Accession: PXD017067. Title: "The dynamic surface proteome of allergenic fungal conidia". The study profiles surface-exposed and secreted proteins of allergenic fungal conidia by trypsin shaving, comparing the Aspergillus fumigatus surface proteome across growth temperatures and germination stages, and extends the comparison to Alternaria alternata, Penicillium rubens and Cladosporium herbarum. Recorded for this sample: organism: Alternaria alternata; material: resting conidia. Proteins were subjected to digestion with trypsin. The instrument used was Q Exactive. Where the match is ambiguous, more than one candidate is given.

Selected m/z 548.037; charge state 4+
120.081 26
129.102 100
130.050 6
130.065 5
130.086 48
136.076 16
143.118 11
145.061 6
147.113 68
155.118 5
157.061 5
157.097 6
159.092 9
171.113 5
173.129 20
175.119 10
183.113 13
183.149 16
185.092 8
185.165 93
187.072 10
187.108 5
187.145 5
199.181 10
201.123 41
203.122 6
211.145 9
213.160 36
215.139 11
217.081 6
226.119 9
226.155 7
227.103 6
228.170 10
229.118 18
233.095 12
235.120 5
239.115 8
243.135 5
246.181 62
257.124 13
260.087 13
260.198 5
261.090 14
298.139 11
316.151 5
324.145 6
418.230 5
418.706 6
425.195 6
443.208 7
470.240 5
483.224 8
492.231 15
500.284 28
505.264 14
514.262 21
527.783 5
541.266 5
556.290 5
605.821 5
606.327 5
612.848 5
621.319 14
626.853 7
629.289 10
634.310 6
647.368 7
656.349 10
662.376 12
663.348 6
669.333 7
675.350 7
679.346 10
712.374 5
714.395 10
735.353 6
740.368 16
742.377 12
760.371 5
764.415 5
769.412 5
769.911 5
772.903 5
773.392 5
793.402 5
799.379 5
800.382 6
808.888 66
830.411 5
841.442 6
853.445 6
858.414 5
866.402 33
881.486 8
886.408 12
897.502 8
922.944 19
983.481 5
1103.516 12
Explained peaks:
* 147.113 = y1
* 246.181 = y2
* 418.230 = y4
* 505.264 = y5
* 634.310 = y6
* 735.353 = y7
* 621.319 = y17+++
* 213.160 = b2
* 841.442 = b7
* 527.783 = b9++
* 626.853 = b11++
* 662.376 = b12++
* 129.102 = y1-H2O
* 130.086 = y1-NH3
* 228.170 = y2-H2O
* 769.412 = b14-H2O++
* 769.911 = b14-NH3++
* 185.165 = a2
* 260.087 = SGD internal
* 514.262 = DIRE internal
Leading candidate: VLDIREDGRVVAMTESGDVK (very strong)
Formula: C91H157N27O33S | Matched intensity: 40% | Bonds covered: 12 of 19 | Order not fixed by the main ion series: V1-L2, I4-D7, G8-R9, G17-D18